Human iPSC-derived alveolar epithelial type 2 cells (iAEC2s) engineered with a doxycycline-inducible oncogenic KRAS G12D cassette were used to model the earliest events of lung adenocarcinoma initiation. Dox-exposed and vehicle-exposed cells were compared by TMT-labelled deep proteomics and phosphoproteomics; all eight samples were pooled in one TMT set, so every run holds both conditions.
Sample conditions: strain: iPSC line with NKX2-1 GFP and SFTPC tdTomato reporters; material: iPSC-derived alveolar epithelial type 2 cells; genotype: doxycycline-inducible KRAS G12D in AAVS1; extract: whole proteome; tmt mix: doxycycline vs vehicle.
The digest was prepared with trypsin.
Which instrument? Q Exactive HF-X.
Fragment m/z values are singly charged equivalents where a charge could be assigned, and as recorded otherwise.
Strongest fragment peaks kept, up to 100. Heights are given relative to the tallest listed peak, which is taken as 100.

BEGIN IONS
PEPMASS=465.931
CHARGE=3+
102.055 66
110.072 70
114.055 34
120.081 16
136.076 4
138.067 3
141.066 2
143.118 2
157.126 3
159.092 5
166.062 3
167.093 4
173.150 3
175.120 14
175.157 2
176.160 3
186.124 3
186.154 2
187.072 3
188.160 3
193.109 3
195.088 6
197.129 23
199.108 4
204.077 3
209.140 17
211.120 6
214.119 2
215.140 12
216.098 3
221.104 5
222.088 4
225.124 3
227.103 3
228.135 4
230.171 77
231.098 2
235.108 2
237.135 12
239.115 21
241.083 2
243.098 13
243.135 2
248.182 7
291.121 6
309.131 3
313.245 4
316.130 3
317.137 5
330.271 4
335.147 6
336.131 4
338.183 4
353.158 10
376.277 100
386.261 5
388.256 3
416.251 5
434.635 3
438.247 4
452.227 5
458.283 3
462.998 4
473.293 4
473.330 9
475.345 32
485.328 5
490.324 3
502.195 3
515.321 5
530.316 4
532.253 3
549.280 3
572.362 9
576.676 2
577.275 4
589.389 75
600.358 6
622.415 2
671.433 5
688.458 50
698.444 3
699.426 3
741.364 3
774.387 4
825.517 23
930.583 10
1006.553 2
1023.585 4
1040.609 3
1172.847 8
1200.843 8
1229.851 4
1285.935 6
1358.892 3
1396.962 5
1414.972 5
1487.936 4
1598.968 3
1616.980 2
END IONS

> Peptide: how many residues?
Its length is 10 residues.

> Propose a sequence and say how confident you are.
[+42.0106]-AELNTHVNVK[+229.1629]
Posterior probability: 99%

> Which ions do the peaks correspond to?
y1 376.277
y2 475.345
y3 589.389
y4 688.458
y5 825.517
y7 1040.609
b1 114.055
b2 243.098
y3-17 572.362
y4-17 671.433
y7-17 1023.585
internal-VN-28 186.124
internal-HV-28 209.140
internal-TH-28 211.120
internal-VN 214.119
internal-EL-28 215.140
internal-NT 216.098
internal-TH-18 221.104
internal-EL-18 225.124
internal-LN 228.135
internal-HV 237.135
internal-TH 239.115
internal-EL 243.135
internal-NTH-18 335.147
internal-THV 338.183
internal-NTH 353.158
internal-NTHV 452.227
immonium E 102.055
immonium H 110.072
tag ion 230.171

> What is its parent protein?
SPATS2-like protein (SPATS2L, Q9NUQ6), residues 2 to 11.

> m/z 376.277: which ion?
The ion at m/z 376.277 is y1, corresponding to the last residue (K), charge 1+.

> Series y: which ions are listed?
y1, y2, y3, y4, y5 and y7.